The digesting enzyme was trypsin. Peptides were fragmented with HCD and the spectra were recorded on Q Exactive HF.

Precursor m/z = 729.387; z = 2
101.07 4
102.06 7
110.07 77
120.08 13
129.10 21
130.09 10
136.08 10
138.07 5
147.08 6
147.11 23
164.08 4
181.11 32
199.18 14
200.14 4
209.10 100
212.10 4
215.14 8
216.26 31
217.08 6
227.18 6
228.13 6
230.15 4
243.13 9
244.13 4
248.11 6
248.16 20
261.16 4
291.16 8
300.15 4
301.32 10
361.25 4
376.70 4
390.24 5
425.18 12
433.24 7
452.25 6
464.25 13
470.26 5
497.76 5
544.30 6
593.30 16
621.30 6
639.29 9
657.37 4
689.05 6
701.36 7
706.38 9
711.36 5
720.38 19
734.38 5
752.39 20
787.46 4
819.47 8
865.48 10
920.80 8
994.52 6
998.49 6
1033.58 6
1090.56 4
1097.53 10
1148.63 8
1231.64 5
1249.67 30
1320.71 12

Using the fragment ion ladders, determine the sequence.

The precursor at m/z 729.387, charge 2+, has a neutral mass of 1456.759 Da.

We read the y series from the C-terminus, starting from water plus a proton (19.018):
y1 147.11: +128.09 = K
y2 248.16: +101.05 = T
y3 361.25: +113.09 = L/I
y4 464.25: +103.00 = C
y5 593.30: +129.05 = E
y6 706.38: +113.08 = L/I
y7 819.47: +113.09 = L/I
y9 1033.58: +214.11 = perhaps D + V (order unknown)
y11 1249.67: +216.09 = perhaps C + L/I, or D + T, or E + S (order unknown)
y12 1320.71: +71.04 = A
Gap from the last y ion to MH+: 137.06 = H

Reading from the N-terminal end, the b series starts at a proton (1.007):
b2 209.10: +208.09 = perhaps A + H (order unknown)
b4 425.18: +216.08 = perhaps C + L/I, or D + T, or E + S (order unknown)
b ion 752.39: +327.21 = a gap (residues unknown)
b ion 865.48: +113.09 = L/I
b ion 994.52: +129.04 = E
b ion 1097.53: +103.01 = C
Gap between the last b ion and the whole peptide (MH+, less water): 342.23 = a gap (residues unknown)

Result: HA<216.08><214.11>LLECLTK, incomplete where a mass is shown. Any L could be I.

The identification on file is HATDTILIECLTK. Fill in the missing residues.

216.08 Da is TD, whose residues add up to 216.075.
214.11 Da is TI, whose residues add up to 214.132.
Calculated mass 1456.760 Da; observed 1456.759 Da.

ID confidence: firm
Identified fragments:
147.11 → y1
248.16 → y2
361.25 → y3
464.25 → y4
593.30 → y5
706.38 → y6
819.47 → y7
1033.58 → y9
1148.63 → y10
1249.67 → y11
1320.71 → y12
209.10 → b2
425.18 → b4
752.39 → b7
376.70 → b7²⁺
865.48 → b8
433.24 → b8²⁺
994.52 → b9
497.76 → b9²⁺
1097.53 → b10
129.10 → y1-H2O
130.09 → y1-NH3
230.15 → y2-H2O
1231.64 → y11-H2O
621.30 → b6-H2O
734.38 → b7-H2O
181.11 → a2
720.38 → precursor-H2O²⁺
199.18 → int. IL-CO
215.14 → int. TI
217.08 → int. TD
227.18 → int. IL
243.13 → int. IE
102.06 → imm E
110.07 → imm H